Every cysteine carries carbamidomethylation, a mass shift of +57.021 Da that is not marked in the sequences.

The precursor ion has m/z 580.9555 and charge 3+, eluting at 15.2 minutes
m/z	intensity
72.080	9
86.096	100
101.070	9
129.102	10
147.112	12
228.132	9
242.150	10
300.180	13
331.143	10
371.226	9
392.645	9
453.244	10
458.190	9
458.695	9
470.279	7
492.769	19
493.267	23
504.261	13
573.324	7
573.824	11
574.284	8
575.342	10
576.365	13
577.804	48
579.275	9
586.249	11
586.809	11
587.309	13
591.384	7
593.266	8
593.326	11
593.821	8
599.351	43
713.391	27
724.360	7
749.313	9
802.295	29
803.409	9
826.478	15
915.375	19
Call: CHVSCSALLNPNLQK
How sure: probable
PTMs: only the fixed ones; Monoisotopic mass: 1739.8447 Da; Mass error: -0.0 ppm; Share of listed intensity explained: 58%; Source protein: Lysozyme A (LYZL4, F6ZMI7); Protein positions: 91-105; Species: Equus caballus; Precursor neutral mass: 1739.845 Da
Matched peaks: 72.080: imm. V, 86.096: imm. L/I, 101.070: imm. Q, 129.102: y1-H2O, 147.112: y1, 228.132: internal LN, 242.150: internal LQ, 300.180: y5²⁺, 371.226: y3-NH3, 392.645: b7-H2O²⁺, 453.244: internal PNLQ, 458.190: b8²⁺, 458.695: b8²⁺ M+1, 470.279: y8²⁺, 599.351: y5, 713.391: y6, 802.295: b7, 826.478: y7, 915.375: b8

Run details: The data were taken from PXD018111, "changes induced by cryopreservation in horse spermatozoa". Taxon: Equus caballus. Recorded for this sample: material: spermatozoa; method: UHPLC-Q-TOF MS/MS, positive mode. Digestion was done with trypsin. The method of fragmentation was CID.